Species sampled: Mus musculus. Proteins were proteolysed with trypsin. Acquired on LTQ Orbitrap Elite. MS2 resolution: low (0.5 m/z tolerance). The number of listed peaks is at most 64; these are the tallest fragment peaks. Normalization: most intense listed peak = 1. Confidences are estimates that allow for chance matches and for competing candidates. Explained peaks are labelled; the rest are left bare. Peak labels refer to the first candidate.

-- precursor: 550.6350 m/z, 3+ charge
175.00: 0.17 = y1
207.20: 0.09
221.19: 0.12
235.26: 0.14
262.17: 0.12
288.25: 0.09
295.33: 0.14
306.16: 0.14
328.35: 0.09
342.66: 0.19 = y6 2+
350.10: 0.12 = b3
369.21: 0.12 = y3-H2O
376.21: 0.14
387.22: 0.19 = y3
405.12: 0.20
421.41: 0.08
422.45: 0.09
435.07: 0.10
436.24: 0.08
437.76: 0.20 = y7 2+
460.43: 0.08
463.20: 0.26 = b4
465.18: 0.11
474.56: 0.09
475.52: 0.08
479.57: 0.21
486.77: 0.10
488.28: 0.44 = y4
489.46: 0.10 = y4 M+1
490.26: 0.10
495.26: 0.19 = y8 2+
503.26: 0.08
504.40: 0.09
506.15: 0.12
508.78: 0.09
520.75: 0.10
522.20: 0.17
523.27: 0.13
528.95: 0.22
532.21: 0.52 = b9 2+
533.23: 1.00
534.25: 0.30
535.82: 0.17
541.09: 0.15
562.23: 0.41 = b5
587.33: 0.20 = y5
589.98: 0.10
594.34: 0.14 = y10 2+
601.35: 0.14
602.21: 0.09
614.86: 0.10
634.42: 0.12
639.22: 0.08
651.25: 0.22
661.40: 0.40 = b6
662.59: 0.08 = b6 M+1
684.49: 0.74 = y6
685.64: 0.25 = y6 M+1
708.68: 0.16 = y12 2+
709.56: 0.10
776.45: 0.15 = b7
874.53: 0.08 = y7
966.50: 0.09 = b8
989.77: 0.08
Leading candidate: AYDLVVDW(kyn)PVTLVR [good, 90%]
Precursor mass error: +0.4 ppm; Taxon: Mus musculus; Neutral mass: 1648.883 Da; Order not fixed by the main ion series: A1-Y2, L12-V13